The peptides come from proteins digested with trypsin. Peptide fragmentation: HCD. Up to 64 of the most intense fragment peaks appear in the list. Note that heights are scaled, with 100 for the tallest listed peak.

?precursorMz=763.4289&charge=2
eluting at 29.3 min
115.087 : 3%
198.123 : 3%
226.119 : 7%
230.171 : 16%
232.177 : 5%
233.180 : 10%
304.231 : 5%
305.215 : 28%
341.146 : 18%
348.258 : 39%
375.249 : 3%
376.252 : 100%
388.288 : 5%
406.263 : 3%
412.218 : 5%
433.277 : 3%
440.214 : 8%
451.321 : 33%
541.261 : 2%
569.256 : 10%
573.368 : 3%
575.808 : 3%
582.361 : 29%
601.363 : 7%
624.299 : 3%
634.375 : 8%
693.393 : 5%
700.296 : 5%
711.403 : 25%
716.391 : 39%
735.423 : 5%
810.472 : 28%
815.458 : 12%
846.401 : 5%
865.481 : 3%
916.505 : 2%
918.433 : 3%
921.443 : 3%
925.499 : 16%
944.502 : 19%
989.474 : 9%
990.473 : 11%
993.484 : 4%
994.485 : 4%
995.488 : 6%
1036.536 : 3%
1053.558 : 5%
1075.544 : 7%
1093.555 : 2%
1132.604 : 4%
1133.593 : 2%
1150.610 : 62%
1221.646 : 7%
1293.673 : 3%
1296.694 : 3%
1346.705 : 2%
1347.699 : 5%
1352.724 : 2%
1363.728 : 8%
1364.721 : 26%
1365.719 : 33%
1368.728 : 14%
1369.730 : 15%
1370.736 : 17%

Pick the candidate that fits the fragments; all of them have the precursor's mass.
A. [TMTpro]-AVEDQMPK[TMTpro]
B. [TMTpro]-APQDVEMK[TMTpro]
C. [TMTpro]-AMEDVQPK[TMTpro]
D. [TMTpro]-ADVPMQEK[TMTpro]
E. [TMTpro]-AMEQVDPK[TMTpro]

B
Matched b and y ions per candidate: 5 for A, 14 for B, 5 for C, 5 for D and 5 for E.

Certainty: near certain, 99%
Ion assignments: y1 +K[TMTpro] = 451.321, y2 +M = 582.361, y3 +E = 711.403, y4 +V = 810.472, y5 +D = 925.499, y6 +Q = 1053.558, y7 +P = 1150.610, y7++ = 575.808, b1 +[TMTpro]-A = 376.252, b3 +PQ = 601.363, b4 +D = 716.391, b5 +V = 815.458, b6 +E = 944.502, b7 +M = 1075.544, y3-H2O = 693.393, y6-NH3 = 1036.536, y7-H2O = 1132.604, y7-NH3 = 1133.593, a1 = 348.258, a3 = 573.368, a6 = 916.505, int PQ-CO = 198.123, int PQ = 226.119, int PQD = 341.146, int PQDV = 440.214, int PQDVE = 569.256, int PQDVEM = 700.296, tag ion = 305.215